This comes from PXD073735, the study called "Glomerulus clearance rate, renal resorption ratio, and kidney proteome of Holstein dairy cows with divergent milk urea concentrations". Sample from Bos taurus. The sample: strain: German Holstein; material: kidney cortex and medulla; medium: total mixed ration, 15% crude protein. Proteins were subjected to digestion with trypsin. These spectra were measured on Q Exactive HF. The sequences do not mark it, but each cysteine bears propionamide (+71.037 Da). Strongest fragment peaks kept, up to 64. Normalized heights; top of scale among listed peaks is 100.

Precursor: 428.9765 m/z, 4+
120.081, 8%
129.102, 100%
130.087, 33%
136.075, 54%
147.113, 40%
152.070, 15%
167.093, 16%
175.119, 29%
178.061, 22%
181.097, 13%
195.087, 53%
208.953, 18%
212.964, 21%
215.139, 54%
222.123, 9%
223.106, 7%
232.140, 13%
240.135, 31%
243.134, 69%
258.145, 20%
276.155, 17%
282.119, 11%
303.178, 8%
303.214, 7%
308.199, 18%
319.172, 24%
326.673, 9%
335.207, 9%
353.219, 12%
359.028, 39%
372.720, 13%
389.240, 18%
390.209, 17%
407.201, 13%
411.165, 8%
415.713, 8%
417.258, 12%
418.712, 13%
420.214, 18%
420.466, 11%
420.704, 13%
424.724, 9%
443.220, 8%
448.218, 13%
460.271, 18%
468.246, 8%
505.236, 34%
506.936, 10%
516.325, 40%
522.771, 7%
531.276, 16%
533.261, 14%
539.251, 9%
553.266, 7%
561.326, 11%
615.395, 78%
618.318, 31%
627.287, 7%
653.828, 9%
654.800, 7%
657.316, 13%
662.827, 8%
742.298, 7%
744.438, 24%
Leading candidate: GHSEKLDKEQTALEK 0.99
PTMs: none
Precursor mass error: +1.6 ppm
Backbone bonds with an ion: 10 of 14
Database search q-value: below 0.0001
Taxon: Bos taurus
Neutral mass: 1711.877 Da
Order not shown by the fragments: G1-H2, D7-Q10
Assigned peaks:
* 129.10 = y1-H2O
* 195.09 = b2
* 147.11 = y1
* 130.09 = y1-NH3
* 258.15 = y2-H2O
* 389.24 = y3
* 460.27 = y4
* 276.16 = y2
* 531.28 = y9++
* 167.09 = a2
* 561.33 = y5
* 282.12 = b3
* 506.94 = y13+++
* 653.83 = b12-H2O++
* 326.67 = b6++
* 539.25 = b5
* 424.72 = parent-NH3++++
* 411.17 = b4
* 662.83 = b12++
* 522.77 = y9-NH3++